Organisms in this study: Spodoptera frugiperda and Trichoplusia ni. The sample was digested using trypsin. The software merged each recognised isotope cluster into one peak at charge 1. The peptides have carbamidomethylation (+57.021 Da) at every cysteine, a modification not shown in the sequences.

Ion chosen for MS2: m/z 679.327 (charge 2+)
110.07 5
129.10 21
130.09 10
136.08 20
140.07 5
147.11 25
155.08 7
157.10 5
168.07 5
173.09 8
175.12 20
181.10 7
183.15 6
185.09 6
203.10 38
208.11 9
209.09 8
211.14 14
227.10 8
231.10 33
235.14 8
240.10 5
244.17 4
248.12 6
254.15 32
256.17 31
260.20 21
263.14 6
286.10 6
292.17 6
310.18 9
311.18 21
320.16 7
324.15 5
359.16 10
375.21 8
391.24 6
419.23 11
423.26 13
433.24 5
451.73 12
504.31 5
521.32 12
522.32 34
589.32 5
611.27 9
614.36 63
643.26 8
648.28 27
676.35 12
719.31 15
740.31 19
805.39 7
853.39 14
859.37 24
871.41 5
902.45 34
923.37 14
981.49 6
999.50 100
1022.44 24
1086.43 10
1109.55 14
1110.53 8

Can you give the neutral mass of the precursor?
Neutral mass = 2 × (m/z − 1.00728) = 1356.639 Da.

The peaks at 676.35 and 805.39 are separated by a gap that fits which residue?
The gap comes to 129.04. The residue that fits is glutamate (E), residue mass 129.04.

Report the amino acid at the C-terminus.
Lysine, i.e. K.

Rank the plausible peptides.
TEQPPESAEEIK
Reliability: very high, 99%

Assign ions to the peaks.
m/z 147.11: y1
m/z 260.20: y2
m/z 589.32: y5
m/z 676.35: y6
m/z 805.39: y7
m/z 902.45: y8
m/z 451.73: y8²⁺
m/z 999.50: y9
m/z 231.10: b2
m/z 359.16: b3
m/z 129.10: y1-H2O
m/z 130.09: y1-NH3
m/z 981.49: y9-H2O
m/z 1109.55: y10-H2O
m/z 1110.53: y10-NH3
m/z 203.10: a2
m/z 324.15: internal PPE
m/z 611.27: internal PPESAE
m/z 643.26: internal PESAEE